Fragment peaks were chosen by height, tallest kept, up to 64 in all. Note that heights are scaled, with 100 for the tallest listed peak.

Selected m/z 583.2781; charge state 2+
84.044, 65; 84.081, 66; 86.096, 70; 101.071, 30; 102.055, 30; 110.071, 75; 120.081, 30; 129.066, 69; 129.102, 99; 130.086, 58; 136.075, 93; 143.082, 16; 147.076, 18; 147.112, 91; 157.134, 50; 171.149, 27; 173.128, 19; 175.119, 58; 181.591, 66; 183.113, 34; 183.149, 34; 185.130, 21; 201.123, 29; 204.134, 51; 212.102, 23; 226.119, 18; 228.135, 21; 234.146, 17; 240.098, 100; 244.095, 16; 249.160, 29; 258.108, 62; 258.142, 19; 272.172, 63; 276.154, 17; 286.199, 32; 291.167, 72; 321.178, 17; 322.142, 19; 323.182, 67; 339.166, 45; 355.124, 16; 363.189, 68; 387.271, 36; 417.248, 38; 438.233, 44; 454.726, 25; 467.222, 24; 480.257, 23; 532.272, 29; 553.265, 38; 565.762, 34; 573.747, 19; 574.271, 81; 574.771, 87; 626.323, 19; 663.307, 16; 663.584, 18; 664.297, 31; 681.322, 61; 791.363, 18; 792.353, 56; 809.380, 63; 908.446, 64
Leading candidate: EQVQQDFSGK - near certain, 99%
Formula: C49H76N14O19; Monoisotopic mass: 1164.5411 Da; Mass error: +0.5 ppm; Backbone bonds with an ion: 8 of 9; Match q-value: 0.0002; Source protein: Ankyrin-2 (ANK2, Q01484); Organism: Homo sapiens
Fragment ions:
84.044, 65 = immonium E-H2O; 84.081, 66 = immonium K-NH3; 86.096, 70 = ?; 101.071, 30 = immonium Q; 102.055, 30 = a1; 110.071, 75 = ?; 120.081, 30 = immonium F; 129.066, 69 = ?; 129.102, 99 = y1-H2O; 130.086, 58 = y1-NH3; 136.075, 93 = ?; 143.082, 16 = ?; 147.076, 18 = ?; 147.112, 91 = y1; 157.134, 50 = ?; 171.149, 27 = ?; 173.128, 19 = ?; 175.119, 58 = ?; 181.591, 66 = ?; 183.113, 34 = ?; 183.149, 34 = ?; 185.130, 21 = ?; 201.123, 29 = ?; 204.134, 51 = y2; 212.102, 23 = ?; 226.119, 18 = ?; 228.135, 21 = int(QV); 234.146, 17 = ?; 240.098, 100 = b2-H2O; 244.095, 16 = int(QD); 249.160, 29 = ?; 258.108, 62 = b2; 258.142, 19 = ?; 272.172, 63 = ?; 276.154, 17 = ?; 286.199, 32 = ?; 291.167, 72 = y3; 321.178, 17 = ?; 322.142, 19 = ?; 323.182, 67 = ?; 339.166, 45 = b3-H2O; 355.124, 16 = ?; 363.189, 68 = ?; 387.271, 36 = ?; 417.248, 38 = ?; 438.233, 44 = y4; 454.726, 25 = y8++; 467.222, 24 = b4-H2O; 480.257, 23 = ?; 532.272, 29 = ?; 553.265, 38 = y5; 565.762, 34 = ?; 573.747, 19 = ?; 574.271, 81 = precursor-H2O++; 574.771, 87 = precursor-NH3++; 626.323, 19 = ?; 663.307, 16 = y6-H2O; 663.584, 18 = ?; 664.297, 31 = y6-NH3; 681.322, 61 = y6; 791.363, 18 = y7-H2O; 792.353, 56 = y7-NH3; 809.380, 63 = y7; 908.446, 64 = y8

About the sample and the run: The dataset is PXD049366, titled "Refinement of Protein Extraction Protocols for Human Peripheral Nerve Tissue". Species: Homo sapiens. enzyme=trypsin. The instrument was Orbitrap Eclipse, and the fragmentation method was HCD.